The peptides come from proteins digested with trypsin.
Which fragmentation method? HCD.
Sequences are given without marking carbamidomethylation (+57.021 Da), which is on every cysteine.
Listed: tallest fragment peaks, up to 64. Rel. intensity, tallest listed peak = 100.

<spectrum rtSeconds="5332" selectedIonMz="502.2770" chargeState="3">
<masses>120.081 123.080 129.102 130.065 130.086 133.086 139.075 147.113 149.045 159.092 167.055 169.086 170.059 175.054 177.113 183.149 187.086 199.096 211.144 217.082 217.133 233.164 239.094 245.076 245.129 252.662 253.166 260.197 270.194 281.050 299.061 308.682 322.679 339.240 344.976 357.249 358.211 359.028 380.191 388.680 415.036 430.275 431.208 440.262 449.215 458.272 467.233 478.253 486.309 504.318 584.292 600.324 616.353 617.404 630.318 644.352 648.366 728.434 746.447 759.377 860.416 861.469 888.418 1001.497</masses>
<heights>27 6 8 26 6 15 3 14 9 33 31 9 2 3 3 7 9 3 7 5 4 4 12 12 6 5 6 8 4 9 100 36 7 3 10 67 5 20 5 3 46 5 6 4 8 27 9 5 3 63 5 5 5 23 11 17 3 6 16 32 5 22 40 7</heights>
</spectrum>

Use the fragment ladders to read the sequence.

Given a precursor m/z of 502.2770 and a charge of 3+, the neutral mass equals 1503.809 Da.

For the y series, read from the C-terminus and start from water plus a proton (19.018):
y1 147.113: +128.095 = K
y2 260.197: +113.084 = L/I
y3 357.249: +97.052 = P
y4 504.318: +147.069 = F
y5 617.404: +113.086 = L/I
y6 746.447: +129.043 = E
y7 861.469: +115.022 = D
Gap from the last y ion to MH+: 643.35 = a gap that this step does not resolve

b ladder, read from the N-terminal end, beginning with a proton (1.007):
b2 270.194: +269.187 = possibly L/I + R (order not shown)
b4 458.272: +188.078 = possibly G + M, or S + T (order not shown)
b5 644.352: +186.080 = W
b6 759.377: +115.025 = D
b7 888.418: +129.041 = E
b8 1001.497: +113.079 = L/I

Putting the steps together: [269.187 Da][188.078 Da]WDELFPLK. This is not a full sequence. I and L are not distinguished.

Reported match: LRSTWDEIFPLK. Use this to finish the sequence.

Gap 269.187 -> LR (269.185)
Gap 188.078 -> ST (188.080)
Whole peptide: calculated 1503.809 Da, measured 1503.809.

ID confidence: 0.99
Fragment ions:
357.249  y3
504.318  y4
888.418  b7
159.092  W immonium
759.377  b6
458.272  b4
120.081  F immonium
617.404  y5
861.469  y7
644.352  b5
746.447  y6
147.113  y1
245.076  DE internal
129.102  y1-H2O
260.197  y2
1001.497  b8
322.679  b5 2+
183.149  PL-CO internal
211.144  PL internal
728.434  y6-H2O
130.086  y1-NH3
253.166  b2-NH3
245.129  FP internal
616.353  a5
252.662  y4 2+
380.191  b6 2+
358.211  IFP internal
217.082  DE-CO internal
430.275  a4
217.133  FP-CO internal
270.194  b2
440.262  b4-H2O
339.240  y3-H2O
486.309  y4-H2O